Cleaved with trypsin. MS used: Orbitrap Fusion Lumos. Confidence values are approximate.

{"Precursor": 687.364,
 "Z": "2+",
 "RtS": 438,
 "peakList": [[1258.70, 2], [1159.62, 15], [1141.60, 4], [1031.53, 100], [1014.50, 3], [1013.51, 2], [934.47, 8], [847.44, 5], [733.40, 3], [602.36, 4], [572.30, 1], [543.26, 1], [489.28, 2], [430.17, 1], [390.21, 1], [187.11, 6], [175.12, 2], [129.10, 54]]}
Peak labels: 175.12 [y1 +R], 390.21 [y3 +NT], 489.28 [y4 +V], 602.36 [y5 +L], 733.40 [y6 +M], 847.44 [y7 +N], 934.47 [y8 +S], 1031.53 [y9 +P], 1159.62 [y10 +K], 1258.70 [y11 +V], 1013.51 [y9-18], 1014.50 [y9-17], 1141.60 [y10-18], 187.11 [a2], 430.17 [int PSNM], 543.26 [int PSNML]
Possible identities:
  DVKPSNMLVNTR, 0.99
Modified residues: none
Matched intensity: 74%
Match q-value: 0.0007
Precursor neutral mass: 1372.713 Da